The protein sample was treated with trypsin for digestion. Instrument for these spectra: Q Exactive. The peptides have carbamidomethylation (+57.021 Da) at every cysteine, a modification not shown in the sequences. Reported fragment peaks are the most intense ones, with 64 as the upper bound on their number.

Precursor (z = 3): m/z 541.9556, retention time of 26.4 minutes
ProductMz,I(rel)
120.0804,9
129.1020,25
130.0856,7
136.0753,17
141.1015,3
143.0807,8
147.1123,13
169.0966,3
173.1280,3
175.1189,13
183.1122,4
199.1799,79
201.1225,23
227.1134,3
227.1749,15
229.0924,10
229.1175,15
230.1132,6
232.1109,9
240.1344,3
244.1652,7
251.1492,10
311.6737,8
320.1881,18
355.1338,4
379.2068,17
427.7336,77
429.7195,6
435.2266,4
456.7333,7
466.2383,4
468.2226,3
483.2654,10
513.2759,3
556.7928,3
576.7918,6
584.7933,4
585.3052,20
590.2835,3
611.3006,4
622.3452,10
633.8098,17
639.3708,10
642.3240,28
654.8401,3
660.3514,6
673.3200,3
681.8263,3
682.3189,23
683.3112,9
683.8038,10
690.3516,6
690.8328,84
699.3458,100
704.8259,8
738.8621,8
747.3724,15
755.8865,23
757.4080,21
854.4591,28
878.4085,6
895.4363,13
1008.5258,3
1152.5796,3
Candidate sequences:
1. IINTNWEAIMPPPK: 80%
Observed mass: 1622.845 Da
Peaks accounted for:
- y1-H2O+, 129.1020
- y1-NH3+, 130.0856
- y1+, 147.1123
- a2+, 199.1799
- b2+, 227.1749
- y2+, 244.1652
- y11-NH3++, 633.8098
- y11++, 642.3240
- y12-NH3++, 690.8328
- y12++, 699.3458
- y13-NH3++, 747.3724
- y13++, 755.8865